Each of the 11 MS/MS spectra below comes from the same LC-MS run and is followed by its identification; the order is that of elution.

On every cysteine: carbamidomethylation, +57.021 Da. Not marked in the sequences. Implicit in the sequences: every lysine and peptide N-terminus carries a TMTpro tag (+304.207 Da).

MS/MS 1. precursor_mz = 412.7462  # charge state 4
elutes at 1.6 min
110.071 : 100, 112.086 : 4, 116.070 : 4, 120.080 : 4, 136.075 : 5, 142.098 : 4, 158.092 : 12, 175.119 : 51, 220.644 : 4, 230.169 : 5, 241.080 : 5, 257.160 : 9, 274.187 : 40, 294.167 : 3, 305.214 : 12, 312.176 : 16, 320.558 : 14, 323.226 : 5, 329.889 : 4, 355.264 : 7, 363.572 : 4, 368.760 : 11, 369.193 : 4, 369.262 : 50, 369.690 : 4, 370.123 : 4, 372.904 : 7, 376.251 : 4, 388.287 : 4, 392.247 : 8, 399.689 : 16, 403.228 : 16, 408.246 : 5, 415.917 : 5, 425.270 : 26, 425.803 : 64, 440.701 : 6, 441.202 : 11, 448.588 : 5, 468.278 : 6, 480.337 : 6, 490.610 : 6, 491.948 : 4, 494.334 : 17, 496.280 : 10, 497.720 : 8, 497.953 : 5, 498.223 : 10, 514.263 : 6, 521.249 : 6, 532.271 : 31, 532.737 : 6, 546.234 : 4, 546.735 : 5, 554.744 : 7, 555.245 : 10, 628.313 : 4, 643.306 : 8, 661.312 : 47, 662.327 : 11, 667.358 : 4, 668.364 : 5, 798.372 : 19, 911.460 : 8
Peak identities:
| m/z | ion |
|---|---|
| 175.119 | y1 +R |
| 274.187 | y2 +V |
| 403.228 | y3 +E |
| 532.271 | y4 +E |
| 661.312 | y5 +E |
| 798.372 | y6 +H |
| 399.689 | y6^2+ |
| 911.460 | y7 +I |
| 369.262 | b1^2+ +K |
| 425.803 | b2^2+ +I |
| 494.334 | b3^2+ +H |
| 329.889 | b3^3+ |
| 372.904 | b4^3+ +E |
| 415.917 | b5^3+ +E |
| 158.092 | y1-17 |
| 257.160 | y2-17 |
| 514.263 | y4-18 |
| 643.306 | y5-18 |
| 408.246 | precursor-18^4+ |
| 110.071 | imm. H |
| 112.086 | imm. R-17 |
| 305.214 | whole tag |
Top candidate: KIHEEEVR
Estimated probability: 0.99
Next best: none

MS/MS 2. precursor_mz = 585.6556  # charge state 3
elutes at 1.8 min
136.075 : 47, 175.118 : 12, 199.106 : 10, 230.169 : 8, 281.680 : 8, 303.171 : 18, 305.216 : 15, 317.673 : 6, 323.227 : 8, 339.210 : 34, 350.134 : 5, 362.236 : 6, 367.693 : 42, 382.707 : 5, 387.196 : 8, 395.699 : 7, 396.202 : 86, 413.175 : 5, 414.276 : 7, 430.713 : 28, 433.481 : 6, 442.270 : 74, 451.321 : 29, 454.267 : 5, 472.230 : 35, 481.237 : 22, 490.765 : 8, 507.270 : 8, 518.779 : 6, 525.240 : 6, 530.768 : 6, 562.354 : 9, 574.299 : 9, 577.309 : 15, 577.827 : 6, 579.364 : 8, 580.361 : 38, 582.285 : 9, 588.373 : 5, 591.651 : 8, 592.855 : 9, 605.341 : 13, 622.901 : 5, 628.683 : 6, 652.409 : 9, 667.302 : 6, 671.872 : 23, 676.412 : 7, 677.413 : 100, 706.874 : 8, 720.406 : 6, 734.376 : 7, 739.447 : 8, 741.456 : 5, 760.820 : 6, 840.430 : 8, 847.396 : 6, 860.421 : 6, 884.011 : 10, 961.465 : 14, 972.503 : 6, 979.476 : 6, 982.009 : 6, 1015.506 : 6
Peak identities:
| m/z | ion |
|---|---|
| 451.321 | y1 +K |
| 580.361 | y2 +E |
| 677.413 | y3 +P |
| 339.210 | y3^2+ |
| 442.270 | b1 +H |
| 303.171 | b2^2+ +Y |
| 734.376 | b3 +E |
| 367.693 | b3^2+ |
| 396.202 | b4^2+ +G |
| 979.476 | b6 +ST |
| 562.354 | y2-18 |
| 281.680 | y2-18^2+ |
| 387.196 | b4-18^2+ |
| 860.421 | b5-18 |
| 430.713 | b5-18^2+ |
| 961.465 | b6-18 |
| 481.237 | b6-18^2+ |
| 530.768 | b7-18^2+ |
| 414.276 | a1 |
| 350.134 | internal YEG |
| 136.075 | imm. Y |
Top candidate: HYEGSTVPEK
Estimated probability: 0.99
Next best: none

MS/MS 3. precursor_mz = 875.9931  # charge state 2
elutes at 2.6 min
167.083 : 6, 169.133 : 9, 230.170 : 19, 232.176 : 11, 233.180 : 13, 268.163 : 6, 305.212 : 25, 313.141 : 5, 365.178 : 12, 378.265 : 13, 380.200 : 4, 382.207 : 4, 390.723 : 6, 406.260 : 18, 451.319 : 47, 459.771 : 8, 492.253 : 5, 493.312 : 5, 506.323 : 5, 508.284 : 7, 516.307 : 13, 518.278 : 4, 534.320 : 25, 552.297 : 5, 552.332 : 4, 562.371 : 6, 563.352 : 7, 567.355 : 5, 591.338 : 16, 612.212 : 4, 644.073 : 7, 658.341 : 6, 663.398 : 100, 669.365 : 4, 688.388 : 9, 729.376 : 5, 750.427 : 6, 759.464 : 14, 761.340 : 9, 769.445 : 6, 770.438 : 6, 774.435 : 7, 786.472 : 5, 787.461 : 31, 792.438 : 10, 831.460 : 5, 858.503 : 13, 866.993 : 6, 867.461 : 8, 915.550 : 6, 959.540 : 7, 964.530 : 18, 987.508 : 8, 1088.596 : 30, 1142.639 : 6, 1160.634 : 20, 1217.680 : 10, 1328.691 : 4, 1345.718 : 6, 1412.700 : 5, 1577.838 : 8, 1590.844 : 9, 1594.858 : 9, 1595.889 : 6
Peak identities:
| m/z | ion |
|---|---|
| 451.319 | y1 +K |
| 663.398 | y3 +PD |
| 792.438 | y4 +E |
| 964.530 | y6 +AT |
| 1160.634 | y8 +PV |
| 1217.680 | y9 +G |
| 1345.718 | y10 +Q |
| 406.260 | b1 +T |
| 534.320 | b2 +Q |
| 591.338 | b3 +G |
| 688.388 | b4 +P |
| 787.461 | b5 +V |
| 858.503 | b6 +A |
| 959.540 | b7 +T |
| 1088.596 | b8 +E |
| 774.435 | y4-18 |
| 1142.639 | y8-18 |
| 1328.691 | y10-17 |
| 516.307 | b2-18 |
| 769.445 | b5-18 |
| 770.438 | b5-17 |
| 378.265 | a1 |
| 506.323 | a2 |
| 563.352 | a3 |
| 759.464 | a5 |
| 866.993 | precursor-18^2+ |
| 268.163 | internal PVA |
| 382.207 | internal QGPV |
| 305.212 | whole tag |
Top candidate: TQGPVATEPDK
Estimated probability: 0.99
Next best: none

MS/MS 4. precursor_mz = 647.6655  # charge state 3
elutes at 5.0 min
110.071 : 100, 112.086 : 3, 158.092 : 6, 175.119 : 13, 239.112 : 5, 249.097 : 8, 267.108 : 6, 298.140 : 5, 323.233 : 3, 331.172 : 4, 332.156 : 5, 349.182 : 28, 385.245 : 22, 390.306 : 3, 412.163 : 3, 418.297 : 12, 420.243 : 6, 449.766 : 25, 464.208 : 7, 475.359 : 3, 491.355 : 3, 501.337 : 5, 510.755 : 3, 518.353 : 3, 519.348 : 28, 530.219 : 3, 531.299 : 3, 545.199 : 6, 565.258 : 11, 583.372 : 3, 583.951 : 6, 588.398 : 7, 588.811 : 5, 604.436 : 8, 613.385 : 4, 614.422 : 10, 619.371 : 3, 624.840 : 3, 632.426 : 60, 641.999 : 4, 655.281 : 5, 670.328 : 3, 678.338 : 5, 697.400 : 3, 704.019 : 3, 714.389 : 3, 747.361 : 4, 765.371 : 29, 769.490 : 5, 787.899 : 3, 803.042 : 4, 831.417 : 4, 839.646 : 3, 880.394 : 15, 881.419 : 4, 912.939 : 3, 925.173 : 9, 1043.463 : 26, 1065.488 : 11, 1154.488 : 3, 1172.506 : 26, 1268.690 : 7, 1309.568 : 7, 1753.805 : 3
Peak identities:
| m/z | ion |
|---|---|
| 175.119 | y1 +R |
| 349.182 | y3 +SS |
| 464.208 | y4 +D |
| 565.258 | y5 +T |
| 678.338 | y6 +I |
| 765.371 | y7 +S |
| 880.394 | y8 +D |
| 1043.463 | y9 +Y |
| 1172.506 | y10 +E |
| 1309.568 | y11 +H |
| 655.281 | y11^2+ |
| 418.297 | b1 +I |
| 519.348 | b2 +T |
| 632.426 | b3 +I |
| 769.490 | b4 +H |
| 385.245 | b4^2+ |
| 449.766 | b5^2+ +E |
| 531.299 | b6^2+ +Y |
| 588.811 | b7^2+ +D |
| 158.092 | y1-17 |
| 331.172 | y3-18 |
| 332.156 | y3-17 |
| 747.361 | y7-18 |
| 1154.488 | y10-18 |
| 501.337 | b2-18 |
| 614.422 | b3-18 |
| 787.899 | b11-18^2+ |
| 831.417 | b12-18^2+ |
| 390.306 | a1 |
| 491.355 | a2 |
| 604.436 | a3 |
| 641.999 | precursor-17^3+ |
| 239.112 | internal HE-28 |
| 249.097 | internal HE-18 |
| 267.108 | internal HE |
| 545.199 | internal HEYD |
| 110.071 | imm. H |
| 112.086 | imm. R-17 |
Top candidate: ITIHEYDSITDSSR
Estimated probability: 0.99
Next best: none

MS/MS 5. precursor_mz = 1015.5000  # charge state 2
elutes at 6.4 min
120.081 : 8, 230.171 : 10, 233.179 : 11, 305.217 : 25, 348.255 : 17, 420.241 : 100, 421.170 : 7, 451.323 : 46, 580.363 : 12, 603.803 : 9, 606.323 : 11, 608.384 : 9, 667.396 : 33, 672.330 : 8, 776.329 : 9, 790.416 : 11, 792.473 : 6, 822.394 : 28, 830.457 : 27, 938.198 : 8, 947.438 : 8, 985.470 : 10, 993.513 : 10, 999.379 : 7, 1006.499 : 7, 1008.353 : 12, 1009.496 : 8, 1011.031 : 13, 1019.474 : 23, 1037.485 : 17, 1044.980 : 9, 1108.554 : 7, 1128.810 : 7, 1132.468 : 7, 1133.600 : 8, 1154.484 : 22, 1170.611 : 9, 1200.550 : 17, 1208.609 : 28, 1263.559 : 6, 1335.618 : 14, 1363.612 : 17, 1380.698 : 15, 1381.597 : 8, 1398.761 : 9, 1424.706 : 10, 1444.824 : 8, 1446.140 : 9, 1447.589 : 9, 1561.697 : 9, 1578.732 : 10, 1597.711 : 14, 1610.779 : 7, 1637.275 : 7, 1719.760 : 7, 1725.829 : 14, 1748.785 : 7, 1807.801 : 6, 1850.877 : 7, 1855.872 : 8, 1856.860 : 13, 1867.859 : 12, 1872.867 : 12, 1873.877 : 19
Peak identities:
| m/z | ion |
|---|---|
| 451.323 | y1 +K |
| 580.363 | y2 +E |
| 667.396 | y3 +S |
| 830.457 | y4 +Y |
| 993.513 | y5 +Y |
| 1208.609 | y7 +TN |
| 1610.779 | y10 +WTD |
| 420.241 | b1 +D |
| 606.323 | b2 +W |
| 822.394 | b4 +TD |
| 1037.485 | b6 +TN |
| 1200.550 | b7 +Y |
| 1363.612 | b8 +Y |
| 1019.474 | b6-18 |
| 1009.496 | a6 |
| 1335.618 | a8 |
| 1006.499 | precursor-18^2+ |
| 305.217 | whole tag |
Top candidate: DWTDTNYYSEK
Estimated probability: 0.99
Next best: none

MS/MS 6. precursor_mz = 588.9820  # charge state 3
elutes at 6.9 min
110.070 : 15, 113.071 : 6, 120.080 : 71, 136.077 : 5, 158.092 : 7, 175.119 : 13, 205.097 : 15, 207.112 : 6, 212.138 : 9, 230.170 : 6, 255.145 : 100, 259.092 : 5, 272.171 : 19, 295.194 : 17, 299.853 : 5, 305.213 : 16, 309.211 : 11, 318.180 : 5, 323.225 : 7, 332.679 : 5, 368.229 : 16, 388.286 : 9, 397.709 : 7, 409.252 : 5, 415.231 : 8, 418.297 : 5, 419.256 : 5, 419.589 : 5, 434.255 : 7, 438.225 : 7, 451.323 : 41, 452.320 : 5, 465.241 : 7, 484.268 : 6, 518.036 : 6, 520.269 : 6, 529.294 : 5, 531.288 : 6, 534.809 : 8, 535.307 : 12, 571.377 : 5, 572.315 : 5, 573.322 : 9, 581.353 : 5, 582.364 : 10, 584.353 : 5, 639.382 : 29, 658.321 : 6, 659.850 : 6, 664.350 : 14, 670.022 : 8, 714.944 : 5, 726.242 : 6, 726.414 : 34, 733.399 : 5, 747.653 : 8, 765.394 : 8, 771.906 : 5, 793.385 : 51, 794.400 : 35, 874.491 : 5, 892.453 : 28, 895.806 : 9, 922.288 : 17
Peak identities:
| m/z | ion |
|---|---|
| 451.323 | y1 +K |
| 582.364 | y2 +M |
| 639.382 | y3 +G |
| 726.414 | y4 +S |
| 535.307 | b2 +TE |
| 664.350 | b3 +E |
| 793.385 | b4 +E |
| 892.453 | b5 +V |
| 765.394 | a4 |
| 120.080 | imm. F |
| 305.213 | whole tag |
Top candidate: TEEEVFSGMK
Estimated probability: 0.99
Next best: none

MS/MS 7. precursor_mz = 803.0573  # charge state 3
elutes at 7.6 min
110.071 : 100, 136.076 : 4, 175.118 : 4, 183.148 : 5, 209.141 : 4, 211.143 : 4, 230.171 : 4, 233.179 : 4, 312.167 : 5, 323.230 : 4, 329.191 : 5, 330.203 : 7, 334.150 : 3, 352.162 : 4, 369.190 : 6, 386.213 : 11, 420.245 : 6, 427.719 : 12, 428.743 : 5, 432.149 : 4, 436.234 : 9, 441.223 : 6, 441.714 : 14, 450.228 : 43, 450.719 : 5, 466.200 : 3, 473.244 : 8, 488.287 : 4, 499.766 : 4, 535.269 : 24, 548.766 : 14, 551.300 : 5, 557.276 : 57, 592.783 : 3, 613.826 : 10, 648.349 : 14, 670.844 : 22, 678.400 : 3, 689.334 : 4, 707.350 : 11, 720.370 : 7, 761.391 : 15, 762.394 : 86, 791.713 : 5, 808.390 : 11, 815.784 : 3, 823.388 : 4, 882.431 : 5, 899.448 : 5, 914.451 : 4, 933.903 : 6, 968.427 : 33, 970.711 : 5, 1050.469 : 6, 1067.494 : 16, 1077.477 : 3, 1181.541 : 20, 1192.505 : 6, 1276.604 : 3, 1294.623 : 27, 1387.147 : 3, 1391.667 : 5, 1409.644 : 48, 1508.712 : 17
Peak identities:
| m/z | ion |
|---|---|
| 175.118 | y1 +R |
| 329.191 | y3 +PG |
| 386.213 | y4 +G |
| 473.244 | y5 +S |
| 707.350 | y7 +SF |
| 808.390 | y8 +T |
| 968.427 | y9 +C |
| 1067.494 | y10 +V |
| 1181.541 | y11 +N |
| 1294.623 | y12 +L |
| 1409.644 | y13 +D |
| 1508.712 | y14 +V |
| 823.388 | y15^2+ +H |
| 420.245 | b1 +D |
| 535.269 | b2 +D |
| 648.349 | b3 +L |
| 762.394 | b4 +N |
| 899.448 | b5 +H |
| 450.228 | b5^2+ |
| 499.766 | b6^2+ +V |
| 557.276 | b7^2+ +D |
| 613.826 | b8^2+ +L |
| 670.844 | b9^2+ +N |
| 720.370 | b10^2+ +V |
| 312.167 | y3-17 |
| 369.190 | y4-17 |
| 689.334 | y7-18 |
| 1050.469 | y10-17 |
| 1276.604 | y12-18 |
| 882.431 | b5-17 |
| 441.223 | b5-18^2+ |
| 441.714 | b5-17^2+ |
| 548.766 | b7-17^2+ |
| 352.162 | internal HVD |
| 466.200 | internal NHVD |
| 110.071 | imm. H |
Top candidate: DDLNHVDLNVCTSFSGPGR
Estimated probability: 0.99
Next best: none

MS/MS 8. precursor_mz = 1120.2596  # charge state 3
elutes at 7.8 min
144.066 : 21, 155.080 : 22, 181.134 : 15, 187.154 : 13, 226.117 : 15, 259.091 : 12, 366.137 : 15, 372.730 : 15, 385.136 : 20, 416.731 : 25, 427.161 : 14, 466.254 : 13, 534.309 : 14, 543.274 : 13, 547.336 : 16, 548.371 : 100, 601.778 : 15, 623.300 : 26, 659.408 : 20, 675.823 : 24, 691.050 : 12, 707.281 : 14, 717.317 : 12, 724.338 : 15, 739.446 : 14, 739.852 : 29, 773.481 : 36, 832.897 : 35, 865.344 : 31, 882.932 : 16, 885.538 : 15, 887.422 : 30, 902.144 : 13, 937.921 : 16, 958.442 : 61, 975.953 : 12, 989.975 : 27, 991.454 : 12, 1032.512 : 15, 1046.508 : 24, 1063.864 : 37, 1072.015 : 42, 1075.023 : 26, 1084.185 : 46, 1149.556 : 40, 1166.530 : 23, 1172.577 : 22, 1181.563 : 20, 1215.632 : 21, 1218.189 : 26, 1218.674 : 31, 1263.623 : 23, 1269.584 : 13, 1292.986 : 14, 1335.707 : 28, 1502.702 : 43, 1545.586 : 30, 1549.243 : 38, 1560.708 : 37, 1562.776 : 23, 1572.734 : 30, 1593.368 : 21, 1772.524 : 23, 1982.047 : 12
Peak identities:
| m/z | ion |
|---|---|
| 548.371 | y2 +PK |
| 773.481 | y4 +PQ |
| 1263.623 | b8 |
| 675.823 | b9^2+ +S |
| 739.852 | b10^2+ +Q |
| 832.897 | b12^2+ +VS |
| 989.975 | b15^2+ +QEG |
| 1046.508 | b16^2+ +L |
| 1075.023 | b17^2+ +G |
| 659.408 | y3-17 |
| 623.300 | b8-18^2+ |
Top candidate: TREDNDLDSQVSQEGLGPVLQPQPK
Estimated probability: 0.90
Next best: none

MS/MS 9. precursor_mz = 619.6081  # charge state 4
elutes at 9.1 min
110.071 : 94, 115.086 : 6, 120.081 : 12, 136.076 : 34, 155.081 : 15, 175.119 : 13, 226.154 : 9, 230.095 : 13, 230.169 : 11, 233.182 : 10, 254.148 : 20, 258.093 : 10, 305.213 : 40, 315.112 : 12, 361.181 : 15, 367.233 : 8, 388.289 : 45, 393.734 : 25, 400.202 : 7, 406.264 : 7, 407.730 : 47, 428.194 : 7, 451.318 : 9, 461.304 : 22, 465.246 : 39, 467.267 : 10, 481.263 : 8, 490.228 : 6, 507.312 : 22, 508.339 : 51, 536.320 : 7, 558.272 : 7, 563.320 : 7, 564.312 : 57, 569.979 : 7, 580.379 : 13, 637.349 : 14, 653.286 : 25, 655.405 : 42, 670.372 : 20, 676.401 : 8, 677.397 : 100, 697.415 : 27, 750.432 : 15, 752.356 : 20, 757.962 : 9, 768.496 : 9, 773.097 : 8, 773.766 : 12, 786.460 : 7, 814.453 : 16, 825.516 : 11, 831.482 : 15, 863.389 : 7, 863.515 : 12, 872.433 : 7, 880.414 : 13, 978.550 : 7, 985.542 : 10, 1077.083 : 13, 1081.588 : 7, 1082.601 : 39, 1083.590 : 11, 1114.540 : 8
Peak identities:
| m/z | ion |
|---|---|
| 451.318 | y1 +K |
| 508.339 | y2 +G |
| 655.405 | y3 +F |
| 768.496 | y4 +L |
| 825.516 | y5 +G |
| 985.542 | y6 +C |
| 1082.601 | y7 +P |
| 757.962 | y8^2+ +K |
| 831.482 | y9^2+ +F |
| 465.246 | b1 +C |
| 564.312 | b2 +V |
| 677.397 | b3 +L |
| 814.453 | b4 +H |
| 407.730 | b4^2+ |
| 481.263 | b5^2+ +F |
| 697.415 | b6^2+ +K |
| 569.979 | b9^3+ +PCG |
| 536.320 | a2 |
| 786.460 | a4 |
| 315.112 | internal PCG |
| 428.194 | internal PCGL |
| 580.379 | internal FK |
| 110.071 | imm. H |
| 120.081 | imm. F |
| 305.213 | whole tag |
Top candidate: CVLHFKPCGLFGK
Estimated probability: 0.99
Next best: none

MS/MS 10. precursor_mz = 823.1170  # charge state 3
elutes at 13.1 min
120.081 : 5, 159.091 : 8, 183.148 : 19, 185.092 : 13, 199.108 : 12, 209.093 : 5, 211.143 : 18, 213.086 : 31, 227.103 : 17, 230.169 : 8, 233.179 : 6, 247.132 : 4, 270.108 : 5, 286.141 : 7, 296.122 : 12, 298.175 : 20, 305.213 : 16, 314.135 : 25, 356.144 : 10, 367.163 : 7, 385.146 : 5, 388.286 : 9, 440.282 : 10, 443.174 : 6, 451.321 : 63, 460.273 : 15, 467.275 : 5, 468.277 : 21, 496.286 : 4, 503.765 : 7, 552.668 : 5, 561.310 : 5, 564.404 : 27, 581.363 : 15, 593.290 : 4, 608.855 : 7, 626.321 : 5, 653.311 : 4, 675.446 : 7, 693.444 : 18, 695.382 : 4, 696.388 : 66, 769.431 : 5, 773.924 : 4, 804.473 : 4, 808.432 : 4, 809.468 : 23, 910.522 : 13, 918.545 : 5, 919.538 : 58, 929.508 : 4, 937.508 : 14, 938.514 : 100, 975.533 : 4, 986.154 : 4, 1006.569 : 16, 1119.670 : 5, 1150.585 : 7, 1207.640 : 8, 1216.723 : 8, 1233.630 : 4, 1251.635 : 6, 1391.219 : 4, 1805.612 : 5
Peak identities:
| m/z | ion |
|---|---|
| 451.321 | y1 +K |
| 564.404 | y2 +L |
| 693.444 | y3 +E |
| 919.538 | y5 +PE |
| 460.273 | y5^2+ |
| 1006.569 | y6 +S |
| 1119.670 | y7 +L |
| 1216.723 | y8 +P |
| 608.855 | y8^2+ |
| 468.277 | b1 +Y |
| 581.363 | b2 +I |
| 696.388 | b3 +D |
| 809.468 | b4 +L |
| 938.514 | b5 +E |
| 1150.585 | b7 +PD |
| 1251.635 | b8 +T |
| 675.446 | y3-18 |
| 804.473 | y4-18 |
| 1233.630 | b8-18 |
| 440.282 | a1 |
| 910.522 | a5 |
| 183.148 | internal PL-28 |
| 185.092 | internal SP |
| 199.108 | internal TP |
| 209.093 | internal EP-18 |
| 211.143 | internal PL |
| 213.086 | internal PD |
| 227.103 | internal EP |
| 296.122 | internal PDT-18 |
| 298.175 | internal PLS |
| 314.135 | internal PDT |
| 356.144 | internal PEE |
| 443.174 | internal EPDT |
| 653.311 | internal PLSPEE |
| 305.213 | whole tag |
Top candidate: YIDLEPDTPLSPEELK
Estimated probability: 0.99
Next best: none

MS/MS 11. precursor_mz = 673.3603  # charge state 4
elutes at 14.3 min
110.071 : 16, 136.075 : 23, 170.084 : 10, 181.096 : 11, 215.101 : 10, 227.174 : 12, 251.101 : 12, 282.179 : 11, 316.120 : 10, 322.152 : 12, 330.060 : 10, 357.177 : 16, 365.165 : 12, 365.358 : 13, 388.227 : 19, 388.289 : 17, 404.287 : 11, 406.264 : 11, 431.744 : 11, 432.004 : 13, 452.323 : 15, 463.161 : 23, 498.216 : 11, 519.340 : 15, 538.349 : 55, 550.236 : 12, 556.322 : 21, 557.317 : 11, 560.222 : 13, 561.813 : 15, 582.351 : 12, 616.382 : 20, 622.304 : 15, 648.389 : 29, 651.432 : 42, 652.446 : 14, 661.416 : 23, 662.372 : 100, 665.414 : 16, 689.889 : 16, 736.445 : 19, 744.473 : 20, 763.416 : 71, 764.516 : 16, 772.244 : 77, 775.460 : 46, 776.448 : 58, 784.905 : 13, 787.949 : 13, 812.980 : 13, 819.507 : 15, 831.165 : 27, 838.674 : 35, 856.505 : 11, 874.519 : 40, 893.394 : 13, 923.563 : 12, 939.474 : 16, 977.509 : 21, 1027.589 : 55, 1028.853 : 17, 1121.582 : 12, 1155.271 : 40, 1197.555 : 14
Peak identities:
| m/z | ion |
|---|---|
| 538.349 | y2 +SK |
| 651.432 | y3 +L |
| 764.516 | y4 +L |
| 519.340 | b2 +LT |
| 648.389 | b3 +E |
| 763.416 | b4 +D |
| 977.509 | b6 +VD |
| 136.075 | imm. Y |
Top candidate: LTEDVDVSDEAGLDYLLSK
Estimated probability: 0.90
Next best: none

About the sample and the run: The sample material stems from Homo sapiens. Recorded for this sample: run type: fraction series; material: spinal cord tissue; extract: high-pH reversed-phase peptide fraction; fraction: 62. Enzyme used for proteolysis: trypsin. Mass spectrometer: Orbitrap Astral. Fragmentation method: HCD.